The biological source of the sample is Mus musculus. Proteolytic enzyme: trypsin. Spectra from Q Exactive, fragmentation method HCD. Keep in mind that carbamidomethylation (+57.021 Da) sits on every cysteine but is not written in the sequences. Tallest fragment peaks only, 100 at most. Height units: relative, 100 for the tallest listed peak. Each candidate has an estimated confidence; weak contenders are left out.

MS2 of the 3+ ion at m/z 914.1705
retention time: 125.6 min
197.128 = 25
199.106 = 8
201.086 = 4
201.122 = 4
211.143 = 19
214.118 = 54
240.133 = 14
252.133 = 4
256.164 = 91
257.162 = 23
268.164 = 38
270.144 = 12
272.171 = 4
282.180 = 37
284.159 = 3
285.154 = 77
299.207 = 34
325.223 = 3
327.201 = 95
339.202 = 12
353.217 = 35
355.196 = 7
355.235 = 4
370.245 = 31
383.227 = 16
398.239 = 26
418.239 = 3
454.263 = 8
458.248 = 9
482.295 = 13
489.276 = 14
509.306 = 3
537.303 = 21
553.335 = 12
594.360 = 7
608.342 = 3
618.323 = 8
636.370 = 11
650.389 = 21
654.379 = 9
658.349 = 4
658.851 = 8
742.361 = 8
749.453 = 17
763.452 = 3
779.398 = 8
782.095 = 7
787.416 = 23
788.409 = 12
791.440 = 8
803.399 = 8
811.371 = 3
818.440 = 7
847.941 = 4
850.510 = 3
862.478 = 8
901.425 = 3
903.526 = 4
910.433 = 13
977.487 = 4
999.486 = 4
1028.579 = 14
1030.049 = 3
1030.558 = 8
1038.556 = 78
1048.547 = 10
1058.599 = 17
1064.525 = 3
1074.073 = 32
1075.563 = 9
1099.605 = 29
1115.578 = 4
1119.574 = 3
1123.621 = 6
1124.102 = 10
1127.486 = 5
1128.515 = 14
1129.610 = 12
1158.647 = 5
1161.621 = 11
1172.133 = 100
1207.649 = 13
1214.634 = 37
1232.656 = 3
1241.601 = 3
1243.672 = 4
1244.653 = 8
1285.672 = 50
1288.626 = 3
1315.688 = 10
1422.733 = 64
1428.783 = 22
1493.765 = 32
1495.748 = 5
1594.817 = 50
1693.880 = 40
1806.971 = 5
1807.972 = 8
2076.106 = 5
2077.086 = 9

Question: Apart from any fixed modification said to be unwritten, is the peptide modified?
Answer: No.

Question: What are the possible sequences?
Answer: LAAAAPVAPTAIVTAHADAIPTVEATAAR
Probability correct: 99%

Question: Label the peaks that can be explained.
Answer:
197.128: int. PV
199.106: int. PT
201.086: int. EA
201.122: int. VT
211.143: int. IP
214.118: int. AAA
240.133: int. AAP
252.133: int. APT-H2O
256.164: b3
268.164: int. APV
270.144: int. APT
282.180: int. AIP
285.154: int. AAAA
299.207: a4
327.201: b4
339.202: int. AAPV
370.245: a5
383.227: int. PTAI
398.239: b5
418.239: y4
458.248: y9++
482.295: int. PTAIV
489.276: y5
537.303: int. PVAPTA
594.360: b7
618.323: y6
818.440: y8
1028.579: y10
1030.049: y21-NH3++
1030.558: y21-NH3++ 13C
1038.556: y21++
1074.073: y22++
1099.605: y11
1123.621: y23++
1172.133: y24++
1207.649: y25++
1214.634: y12
1285.672: y13
1422.733: y14
1493.765: y15
1594.817: y16
1693.880: y17
1806.971: y18
1807.972: y18 13C
2076.106: y21

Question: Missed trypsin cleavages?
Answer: No.

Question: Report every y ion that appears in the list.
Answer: y4, y5, y6, y8, y9, y10, y11, y12, y13, y14, y15, y16, y17, y18, y21, y22, y23, y24 and y25.

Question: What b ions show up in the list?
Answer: b3, b4, b5 and b7.

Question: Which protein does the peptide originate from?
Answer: Protein piccolo (Pclo, Q9QYX7), residues 2373 to 2401.